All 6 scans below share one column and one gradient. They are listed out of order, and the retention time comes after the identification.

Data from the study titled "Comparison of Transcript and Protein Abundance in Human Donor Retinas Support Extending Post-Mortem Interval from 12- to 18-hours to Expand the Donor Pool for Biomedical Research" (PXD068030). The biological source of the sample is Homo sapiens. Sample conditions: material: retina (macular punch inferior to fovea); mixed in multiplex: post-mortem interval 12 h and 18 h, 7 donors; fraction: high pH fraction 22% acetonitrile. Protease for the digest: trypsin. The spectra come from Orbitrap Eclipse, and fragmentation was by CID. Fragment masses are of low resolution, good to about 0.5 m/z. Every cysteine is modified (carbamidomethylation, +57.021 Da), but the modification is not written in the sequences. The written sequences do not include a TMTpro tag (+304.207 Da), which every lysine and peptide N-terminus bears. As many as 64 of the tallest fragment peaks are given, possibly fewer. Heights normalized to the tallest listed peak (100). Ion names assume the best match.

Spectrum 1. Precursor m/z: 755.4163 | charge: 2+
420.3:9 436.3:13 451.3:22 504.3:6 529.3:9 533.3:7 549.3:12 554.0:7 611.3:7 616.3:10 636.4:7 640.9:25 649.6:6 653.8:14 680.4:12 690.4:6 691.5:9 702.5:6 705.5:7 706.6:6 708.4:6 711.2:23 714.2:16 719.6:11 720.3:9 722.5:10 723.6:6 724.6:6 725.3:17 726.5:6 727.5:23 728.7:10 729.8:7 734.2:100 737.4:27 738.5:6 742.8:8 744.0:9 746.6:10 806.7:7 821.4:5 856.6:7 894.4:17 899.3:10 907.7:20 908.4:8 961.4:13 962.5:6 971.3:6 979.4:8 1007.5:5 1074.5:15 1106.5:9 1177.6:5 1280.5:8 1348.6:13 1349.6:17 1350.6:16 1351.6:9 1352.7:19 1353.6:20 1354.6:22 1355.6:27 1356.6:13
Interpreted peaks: 616.3 [y6], 961.4 [y9], 1074.5 [y10], 436.3 [b1], 549.3 [b2], 636.4 [b3], 894.4 [b5], 1007.5 [b6], 1106.5 [b7], 1177.6 [b8], 737.4 [a4], 746.6 [p-18^2], 962.5 [y9 isotope]
Best candidate: MISEELVAASR - 99%
RT (min): 61.3

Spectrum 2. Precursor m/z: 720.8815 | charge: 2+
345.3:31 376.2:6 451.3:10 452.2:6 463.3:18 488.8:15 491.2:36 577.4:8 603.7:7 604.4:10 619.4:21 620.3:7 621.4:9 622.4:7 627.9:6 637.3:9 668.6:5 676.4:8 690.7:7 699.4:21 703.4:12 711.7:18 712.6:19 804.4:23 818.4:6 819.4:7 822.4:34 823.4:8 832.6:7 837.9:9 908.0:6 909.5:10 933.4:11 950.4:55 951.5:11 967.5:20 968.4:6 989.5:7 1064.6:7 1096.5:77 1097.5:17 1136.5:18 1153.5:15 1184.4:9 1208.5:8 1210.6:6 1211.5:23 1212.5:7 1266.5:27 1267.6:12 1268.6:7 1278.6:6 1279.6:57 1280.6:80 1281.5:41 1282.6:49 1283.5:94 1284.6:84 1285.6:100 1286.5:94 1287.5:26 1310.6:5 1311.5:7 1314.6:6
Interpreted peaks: 345.3 [y3], 637.3 [y5], 822.4 [y7], 950.4 [y8], 491.2 [b1], 619.4 [b2], 676.4 [b3], 804.4 [b4], 967.5 [b5], 1096.5 [b6], 1153.5 [b7], 1266.5 [b8], 933.4 [y8-17], 1136.5 [b7-17], 463.3 [a1], 711.7 [p-18^2], 823.4 [y7 isotope], 951.5 [y8 isotope], 968.4 [b5 isotope], 1097.5 [b6 isotope], 1267.6 [b8 isotope]
Best candidate: WQGQYEGLR - 99%
RT (min): 48.9

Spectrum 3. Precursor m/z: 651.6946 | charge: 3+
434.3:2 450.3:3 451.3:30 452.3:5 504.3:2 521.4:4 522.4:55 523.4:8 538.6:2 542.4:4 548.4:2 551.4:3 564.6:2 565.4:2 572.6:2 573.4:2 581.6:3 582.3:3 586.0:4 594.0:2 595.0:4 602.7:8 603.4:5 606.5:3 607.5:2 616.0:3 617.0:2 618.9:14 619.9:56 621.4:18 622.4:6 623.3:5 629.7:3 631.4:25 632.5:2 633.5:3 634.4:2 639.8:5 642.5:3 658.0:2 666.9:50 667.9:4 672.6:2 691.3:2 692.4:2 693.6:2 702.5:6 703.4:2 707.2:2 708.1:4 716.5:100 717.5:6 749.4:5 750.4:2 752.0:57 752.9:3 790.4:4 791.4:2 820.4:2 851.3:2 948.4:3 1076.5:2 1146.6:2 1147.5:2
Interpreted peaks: 451.3 [y1], 522.4 [y2], 621.4 [y3], 749.4 [y5], 691.3 [b3], 820.4 [b4], 948.4 [b5], 1076.5 [b6], 631.4 [b8^2], 666.9 [b9^2], 716.5 [b10^2], 752.0 [b11^2], 504.3 [y2-18], 452.3 [y1 isotope], 523.4 [y2 isotope], 622.4 [y3 isotope], 750.4 [y5 isotope]
Best candidate: EAWEQQQGAVAK - 99%
RT (min): 45.4

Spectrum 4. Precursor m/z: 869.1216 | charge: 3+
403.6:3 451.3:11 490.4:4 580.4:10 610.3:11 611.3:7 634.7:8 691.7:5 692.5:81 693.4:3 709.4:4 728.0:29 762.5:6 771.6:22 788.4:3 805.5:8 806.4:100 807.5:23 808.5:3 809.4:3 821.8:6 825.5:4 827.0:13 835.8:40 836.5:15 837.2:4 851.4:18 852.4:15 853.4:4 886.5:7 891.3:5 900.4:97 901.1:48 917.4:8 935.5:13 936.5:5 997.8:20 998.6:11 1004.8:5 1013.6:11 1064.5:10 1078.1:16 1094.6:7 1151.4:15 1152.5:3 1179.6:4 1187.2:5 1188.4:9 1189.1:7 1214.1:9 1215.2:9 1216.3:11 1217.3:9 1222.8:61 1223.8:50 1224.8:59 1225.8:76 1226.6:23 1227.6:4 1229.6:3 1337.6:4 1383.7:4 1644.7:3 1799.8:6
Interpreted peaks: 451.3 [y1], 580.4 [y2], 709.4 [y3], 806.4 [y4], 935.5 [y5], 1064.5 [y6], 1151.4 [y7], 1222.8 [y8], 1337.6 [y9], 1094.6 [y13^2], 490.4 [b3^2], 1383.7 [b6], 692.5 [b6^2], 728.0 [b7^2], 771.6 [b8^2], 835.8 [b9^2], 1799.8 [b10], 900.4 [b10^2], 1013.6 [b12^2], 1078.1 [b13^2], 788.4 [y4-18], 917.4 [y5-18], 762.5 [b8-18^2], 827.0 [b9-18^2], 807.5 [y4 isotope], 936.5 [y5 isotope], 1152.5 [y7 isotope], 1223.8 [y8 isotope]
Best candidate: LKECEDASEEPEEK - 99%
RT (min): 41.2

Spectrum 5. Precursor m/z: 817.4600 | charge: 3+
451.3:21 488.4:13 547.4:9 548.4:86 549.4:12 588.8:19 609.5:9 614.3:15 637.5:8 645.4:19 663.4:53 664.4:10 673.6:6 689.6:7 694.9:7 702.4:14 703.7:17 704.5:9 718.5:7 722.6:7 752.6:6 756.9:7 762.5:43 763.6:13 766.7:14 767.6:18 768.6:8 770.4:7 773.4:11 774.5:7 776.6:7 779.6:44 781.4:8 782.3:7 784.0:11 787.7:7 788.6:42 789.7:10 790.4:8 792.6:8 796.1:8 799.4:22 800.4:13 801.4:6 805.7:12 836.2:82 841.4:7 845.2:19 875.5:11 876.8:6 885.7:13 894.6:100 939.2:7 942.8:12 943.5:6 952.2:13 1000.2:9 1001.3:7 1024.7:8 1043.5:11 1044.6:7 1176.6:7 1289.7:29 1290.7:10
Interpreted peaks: 451.3 [y1], 548.4 [y2], 663.4 [y3], 875.5 [y5], 673.6 [y10^2], 1176.6 [b8], 588.8 [b8^2], 1289.7 [b9], 788.6 [b12^2], 894.6 [b14^2], 952.2 [b15^2], 779.6 [b12-18^2], 885.7 [b14-18^2], 645.4 [b9^2 or y3-18], 762.5 [y4 or b4], 836.2 [b13-18^2 or y13-18^2], 845.2 [y13^2 or b13^2], 549.4 [y2 isotope], 664.4 [y3 isotope], 1290.7 [b9 isotope]
Best candidate: VTEQEVDAIGQTLVDPK - 99%
RT (min): 83.2

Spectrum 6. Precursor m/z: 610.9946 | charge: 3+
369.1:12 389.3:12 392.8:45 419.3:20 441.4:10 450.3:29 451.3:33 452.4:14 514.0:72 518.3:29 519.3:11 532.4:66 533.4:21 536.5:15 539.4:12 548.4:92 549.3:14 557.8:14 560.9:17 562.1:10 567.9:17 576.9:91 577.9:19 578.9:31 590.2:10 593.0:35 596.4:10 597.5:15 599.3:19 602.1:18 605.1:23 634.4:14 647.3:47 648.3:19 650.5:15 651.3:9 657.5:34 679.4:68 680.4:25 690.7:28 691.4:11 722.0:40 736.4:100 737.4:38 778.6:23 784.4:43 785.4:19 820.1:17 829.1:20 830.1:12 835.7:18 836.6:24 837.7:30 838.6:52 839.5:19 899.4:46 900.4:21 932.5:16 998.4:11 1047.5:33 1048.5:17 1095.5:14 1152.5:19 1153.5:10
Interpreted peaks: 389.3 [y3], 518.3 [y4], 647.3 [y5], 784.4 [y6], 392.8 [y6^2], 899.4 [y7], 450.3 [y7^2], 998.4 [y8], 1095.5 [y9], 548.4 [y9^2], 1152.5 [y10], 576.9 [y10^2], 650.5 [y11^2], 419.3 [b1], 532.4 [b2], 679.4 [b3], 736.4 [b4], 932.5 [b6], 1047.5 [b7], 593.0 [b8^2], 657.5 [b9^2], 722.0 [b10^2], 778.6 [b11^2], 829.1 [b12^2], 605.1 [p-18^3], 519.3 [y4 isotope], 533.4 [b2 isotope], 648.3 [y5 isotope], 680.4 [b3 isotope], 737.4 [b4 isotope], 785.4 [y6 isotope], 900.4 [y7 isotope], 1048.5 [b7 isotope], 1153.5 [y10 isotope]
Best candidate: NLFGPVDHEELTR - 99%
RT (min): 54.9